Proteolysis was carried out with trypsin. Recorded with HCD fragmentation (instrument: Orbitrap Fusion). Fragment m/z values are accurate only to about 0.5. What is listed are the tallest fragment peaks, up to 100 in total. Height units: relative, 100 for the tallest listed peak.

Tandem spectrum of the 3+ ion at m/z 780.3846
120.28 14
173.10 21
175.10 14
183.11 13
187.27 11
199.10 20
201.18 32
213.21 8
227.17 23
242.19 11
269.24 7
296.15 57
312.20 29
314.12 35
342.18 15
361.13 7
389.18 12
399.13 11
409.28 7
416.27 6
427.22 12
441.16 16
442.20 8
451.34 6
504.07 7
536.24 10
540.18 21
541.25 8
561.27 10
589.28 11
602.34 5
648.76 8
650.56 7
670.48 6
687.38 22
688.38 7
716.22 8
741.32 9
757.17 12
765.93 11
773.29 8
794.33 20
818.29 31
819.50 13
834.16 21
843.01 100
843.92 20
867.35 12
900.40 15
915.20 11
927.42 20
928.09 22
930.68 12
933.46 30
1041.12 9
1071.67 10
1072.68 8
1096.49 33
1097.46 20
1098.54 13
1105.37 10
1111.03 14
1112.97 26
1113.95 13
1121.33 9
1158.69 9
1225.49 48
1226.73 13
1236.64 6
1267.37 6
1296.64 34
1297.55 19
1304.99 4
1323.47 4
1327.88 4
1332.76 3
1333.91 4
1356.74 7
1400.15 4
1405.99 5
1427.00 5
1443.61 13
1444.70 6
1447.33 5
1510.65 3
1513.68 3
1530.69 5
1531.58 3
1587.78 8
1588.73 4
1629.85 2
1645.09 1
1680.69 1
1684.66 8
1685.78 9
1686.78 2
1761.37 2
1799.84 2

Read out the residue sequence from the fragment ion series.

The precursor appears at m/z 780.3846 with charge 3+; its neutral mass is 2338.132 Da.

The y ions, taken from the C-terminus, build up from water plus a proton (19.018):
y1 175.10: +156.08 = R
y2 312.20: +137.10 = H
y3 441.16: +128.96 = E
y4 540.18: +99.02 = V
y5 687.38: +147.20 = F
y6 818.29: +130.91 = M
y7 933.46: +115.17 = D
y8 1096.49: +163.03 = Y
y9 1225.49: +129.00 = E
y10 1296.64: +71.15 = A
y11 1443.61: +146.97 = F
y12 1530.69: +87.08 = S
y13 1587.78: +57.09 = G
y14 1684.66: +96.88 = P
Last y -> MH+ (whole peptide): 654.48 = a stretch of undetermined residues

b ions in order from the N-terminus, measured from a proton (1.007):
b2 201.18: +200.17 = a gap that could be A + E, or C + P, or L/I + S, or T + V
b3 314.12: +112.94 = L/I
b4 427.22: +113.10 = L/I

Across the two ladders, b 427.22 to the complement of y 1684.66: 228.27 = a gap that could be D + L/I, or E + V, or M + P, or N + N

Together the steps give <gap 200.17>LL<gap 228.27>PGSFAEYDMFVEHR, with each open stretch written as its mass. L is written for L/I.

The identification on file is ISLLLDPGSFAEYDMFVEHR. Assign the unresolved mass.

The gap of 200.17 is IS, calculated 200.116.
The gap of 228.27 is LD, calculated 228.111.
Calculated mass 2338.130 Da; observed 2338.132 Da.

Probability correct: 99%
Annotation: imm. F 120.28; a2 173.10; y1 175.10; b2-H2O 183.11; b2 201.18; b3-H2O 296.15; y2 312.20; b3 314.12; b4-H2O 409.28; b4 427.22; y3 441.16; y4 540.18; y4 isotope 541.25; y10^2 648.76; y5 687.38; y5 isotope 688.38; y12^2 765.93; y13^2 794.33; y6 818.29; y14^2 843.01; y15^2 or b16^2 900.40; y7 933.46; y8 1096.49; y8 isotope 1097.46; y9 1225.49; y10 1296.64; y10 isotope 1297.55; y11 1443.61; y11 isotope 1444.70; y12-NH3 1513.68; y12 1530.69; y12 isotope 1531.58; y13 1587.78; y13 isotope 1588.73; y14 1684.66; y14 isotope 1685.78